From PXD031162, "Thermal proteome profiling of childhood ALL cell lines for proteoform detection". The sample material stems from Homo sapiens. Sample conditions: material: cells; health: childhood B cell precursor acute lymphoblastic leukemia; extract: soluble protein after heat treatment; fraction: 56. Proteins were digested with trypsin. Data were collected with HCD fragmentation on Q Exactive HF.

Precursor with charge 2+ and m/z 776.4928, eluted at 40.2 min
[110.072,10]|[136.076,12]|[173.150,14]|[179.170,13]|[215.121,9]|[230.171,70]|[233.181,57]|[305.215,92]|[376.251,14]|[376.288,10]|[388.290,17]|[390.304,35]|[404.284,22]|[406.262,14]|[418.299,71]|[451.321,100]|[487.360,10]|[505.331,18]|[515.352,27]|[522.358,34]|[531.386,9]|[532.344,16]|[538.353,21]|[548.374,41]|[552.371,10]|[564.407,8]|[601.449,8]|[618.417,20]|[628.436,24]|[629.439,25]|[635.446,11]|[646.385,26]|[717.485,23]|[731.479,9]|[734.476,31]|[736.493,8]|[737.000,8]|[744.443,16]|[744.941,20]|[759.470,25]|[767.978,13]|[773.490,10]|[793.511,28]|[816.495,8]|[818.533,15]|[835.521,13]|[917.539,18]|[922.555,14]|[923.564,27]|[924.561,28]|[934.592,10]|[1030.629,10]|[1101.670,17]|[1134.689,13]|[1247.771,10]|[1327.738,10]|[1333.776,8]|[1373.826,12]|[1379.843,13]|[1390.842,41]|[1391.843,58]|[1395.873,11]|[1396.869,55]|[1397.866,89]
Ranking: {"(tmtpro)-INNLGTIAK(tmtpro)": "secure"}
Mods: a TMTpro tag on the N-terminus and a TMTpro tag on K9; Chemical formula: C57[13C]14H124N14[15N]4O19; Theoretical neutral mass: 1550.9641 Da; Backbone bonds with an ion: 8 of 8; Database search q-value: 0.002; Residues the ladder does not order: none
Annotated peaks: 305.215: whole tag, 390.304: a1, 418.299: b1, 451.321: y1, 505.331: y2-NH3, 522.358: y2, 532.344: b2, 618.417: y3-NH3, 635.446: y3, 646.385: b3, 731.479: a4, 736.493: y4, 759.470: b4, 767.978: prec-NH3²⁺, 793.511: y5, 816.495: b5, 917.539: b6, 1030.629: b7, 1101.670: b8, 1134.689: y8